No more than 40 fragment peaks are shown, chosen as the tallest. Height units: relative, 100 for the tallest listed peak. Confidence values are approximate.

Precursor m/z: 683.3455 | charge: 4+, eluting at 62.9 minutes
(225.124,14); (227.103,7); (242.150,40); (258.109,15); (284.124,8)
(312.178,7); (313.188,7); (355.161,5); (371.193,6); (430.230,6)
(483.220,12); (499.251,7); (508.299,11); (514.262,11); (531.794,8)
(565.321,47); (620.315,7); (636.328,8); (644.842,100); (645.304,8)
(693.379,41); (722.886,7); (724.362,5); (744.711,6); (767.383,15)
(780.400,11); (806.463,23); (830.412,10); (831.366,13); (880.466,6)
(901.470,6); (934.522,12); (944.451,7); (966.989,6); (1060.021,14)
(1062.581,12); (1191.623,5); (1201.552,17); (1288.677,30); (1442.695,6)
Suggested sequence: IQAGEIGEMKDGVPEGAQLQGPVHRN
Reliability: 0.60
Assignments: 225.124 = b2-NH3+, 242.150 = b2+, 258.109 = int. AGE, 284.124 = int. PEG, 313.188 = b3+, 355.161 = int. PEGA, 371.193 = int. AGEI, 483.220 = int. PEGAQ, 499.251 = b5+, 744.711 = y21+++, 830.412 = y24+++, 901.470 = y17++, 966.989 = y18++, 1060.021 = y20++

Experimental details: Sample: Homo sapiens. Experimental condition: strain: A549; material: cells; treatment: TNF-alpha; extract: diGly ubiquitin remnant enrichment, SCX fractionation; method: SILAC labelling; fraction: 3. Fragmented using HCD.